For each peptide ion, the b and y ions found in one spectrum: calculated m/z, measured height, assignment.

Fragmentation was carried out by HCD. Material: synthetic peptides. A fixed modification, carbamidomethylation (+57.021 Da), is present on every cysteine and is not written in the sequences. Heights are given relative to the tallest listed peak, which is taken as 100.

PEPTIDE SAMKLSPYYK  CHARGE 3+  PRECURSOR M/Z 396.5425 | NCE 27
147.113 62 y1
159.076 41 b2
285.650 50 y4 2+
309.668 6 b6 2+
310.176 47 y2
329.166 7 y5 2+
418.212 6 b4
449.755 32 y7 2+
473.239 33 y3
515.276 59 y8 2+
531.296 28 b5
550.794 39 y9 2+
570.292 93 y4
618.328 27 b6
657.324 53 y5
770.408 100 y6
878.444 3 b8
898.503 37 y7

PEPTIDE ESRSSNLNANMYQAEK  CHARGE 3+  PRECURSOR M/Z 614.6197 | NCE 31
147.113 23 y1
276.155 9 y2
347.193 28 y3
373.183 3 b3
387.691 9 b7 2+
442.203 11 y7 2+
444.712 12 b8 2+
475.251 28 y4
480.231 22 b9 2+
547.247 4 b5
638.314 69 y5
661.290 100 b6
735.338 4 y13 2+
769.355 55 y6
774.374 61 b7
883.398 63 y7
888.417 33 b8
954.435 49 y8
959.454 11 b9
1068.478 26 y9
1073.497 6 b10

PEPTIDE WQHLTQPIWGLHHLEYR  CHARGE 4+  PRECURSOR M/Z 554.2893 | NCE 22
333.672 1 b5 2+
338.182 4 y2
342.182 2 y8 3+
359.188 1 y5 2+
397.701 18 b6 2+
404.209 6 y9 3+
427.717 2 y6 2+
446.227 15 b7 2+
474.254 36 y11 3+
484.259 1 y7 2+
502.769 13 b8 2+
512.770 15 y8 2+
565.288 2 b4
580.309 2 y4
595.809 2 b9 2+
605.809 100 y9 2+
626.325 1 b15 3+
634.004 6 y15 3+
662.352 9 y10 2+
666.336 5 b5
710.878 81 y11 2+
717.368 2 y5
774.907 2 y12 2+
794.394 18 b6
1004.531 2 b8

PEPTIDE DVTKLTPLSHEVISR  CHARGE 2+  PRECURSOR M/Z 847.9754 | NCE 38
175.119 17 y1
215.103 30 b2
262.151 7 y2
316.150 13 b3
375.235 9 y3
444.245 3 b4
474.303 16 y4
519.291 4 y9 2+
557.329 20 b5
569.814 4 y10 2+
603.346 7 y5
658.377 7 b6
740.405 11 y6
827.437 13 y7
940.521 9 y8
1037.574 100 y9
1138.621 45 y10
1251.706 31 y11
1379.801 6 y12

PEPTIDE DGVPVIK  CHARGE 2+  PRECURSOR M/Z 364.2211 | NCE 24
147.113 8 y1
173.056 11 b2
228.663 17 y4 2+
260.197 20 y2
272.124 8 b3
278.197 2 y5 2+
359.265 4 y3
456.318 100 y4
468.245 2 b5
555.386 8 y5
612.408 13 y6

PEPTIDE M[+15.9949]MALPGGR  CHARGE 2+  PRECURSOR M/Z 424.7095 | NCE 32
175.119 9 y1
193.611 8 y4 2+
279.083 31 b2
289.162 5 y3
350.120 37 b3
386.215 100 y4
499.299 41 y5
570.336 71 y6
701.376 15 y7

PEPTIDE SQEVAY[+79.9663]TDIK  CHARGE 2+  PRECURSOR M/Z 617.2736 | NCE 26
147.113 7 y1
216.098 96 b2
260.197 19 y2
345.140 59 b3
375.224 3 y3
395.673 6 y6 2+
444.209 14 b4
445.207 4 y7 2+
476.271 10 y4
515.246 3 b5
573.758 3 y9 2+
719.301 28 y5
758.276 2 b6
790.338 100 y6
889.407 77 y7
974.350 2 b8
1018.449 89 y8